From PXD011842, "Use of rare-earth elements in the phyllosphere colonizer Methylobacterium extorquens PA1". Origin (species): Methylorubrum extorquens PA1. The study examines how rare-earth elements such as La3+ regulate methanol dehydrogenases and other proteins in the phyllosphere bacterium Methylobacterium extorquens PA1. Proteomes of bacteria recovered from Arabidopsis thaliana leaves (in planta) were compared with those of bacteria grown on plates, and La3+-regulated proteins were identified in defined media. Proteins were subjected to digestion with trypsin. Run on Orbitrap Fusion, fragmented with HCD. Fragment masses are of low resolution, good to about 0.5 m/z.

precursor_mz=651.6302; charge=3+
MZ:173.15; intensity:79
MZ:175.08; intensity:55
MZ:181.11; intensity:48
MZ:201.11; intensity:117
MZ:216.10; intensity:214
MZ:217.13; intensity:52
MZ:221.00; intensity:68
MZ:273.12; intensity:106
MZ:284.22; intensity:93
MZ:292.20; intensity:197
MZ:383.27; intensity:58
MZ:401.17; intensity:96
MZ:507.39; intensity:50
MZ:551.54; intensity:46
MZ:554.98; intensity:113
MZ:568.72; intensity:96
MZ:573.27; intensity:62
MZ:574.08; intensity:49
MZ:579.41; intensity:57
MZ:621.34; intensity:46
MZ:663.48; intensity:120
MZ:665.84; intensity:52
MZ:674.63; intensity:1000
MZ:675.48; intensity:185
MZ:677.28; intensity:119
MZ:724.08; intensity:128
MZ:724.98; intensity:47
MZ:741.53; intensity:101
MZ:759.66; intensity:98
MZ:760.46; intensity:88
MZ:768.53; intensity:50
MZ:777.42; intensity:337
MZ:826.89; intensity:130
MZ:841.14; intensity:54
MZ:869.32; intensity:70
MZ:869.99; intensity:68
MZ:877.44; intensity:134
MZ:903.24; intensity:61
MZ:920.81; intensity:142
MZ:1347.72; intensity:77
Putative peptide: SQGYAVPDSFTHGSSEQR
ID confidence: 99%
Mods: none
Elemental formula: C82H121N25O31
Mass error: +1.4 ppm
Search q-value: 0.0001
Measured neutral mass: 1951.869 Da
Stretches of unproven order: S1-Q2, V6-H12, G13-Q17
Fragment ions: y1 (175.08), y6 (663.48), y13++ (724.08), y14++ (759.66), y15++ (841.14), y16++ (869.32), b2 (216.10), b3 (273.12), b5 (507.39), y10++ or b11-H2O++ (568.72), y12++ or b13++ (674.63)